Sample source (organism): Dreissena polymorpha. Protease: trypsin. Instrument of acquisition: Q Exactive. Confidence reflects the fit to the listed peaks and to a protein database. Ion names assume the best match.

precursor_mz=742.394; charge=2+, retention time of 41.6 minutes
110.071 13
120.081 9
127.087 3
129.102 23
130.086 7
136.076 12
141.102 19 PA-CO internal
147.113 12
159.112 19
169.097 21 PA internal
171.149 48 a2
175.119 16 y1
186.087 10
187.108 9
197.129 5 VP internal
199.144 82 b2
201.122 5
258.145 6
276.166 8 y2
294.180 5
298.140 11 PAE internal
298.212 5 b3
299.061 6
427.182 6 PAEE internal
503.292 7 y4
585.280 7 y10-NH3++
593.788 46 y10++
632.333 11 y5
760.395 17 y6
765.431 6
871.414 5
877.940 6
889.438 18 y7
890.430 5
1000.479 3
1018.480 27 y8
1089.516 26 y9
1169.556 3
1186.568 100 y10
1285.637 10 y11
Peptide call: VVVPAEEQENITR
Reliability: 99%
Could also be: nothing close
Mods: none
Bond coverage: 10 of 12
Protein match: GA-binding protein alpha chain (DPMN_076562, A0A9D3YML2)
Position in protein: 223-235
Precursor neutral mass: 1482.773 Da
Residues the ladder does not order: N10-I11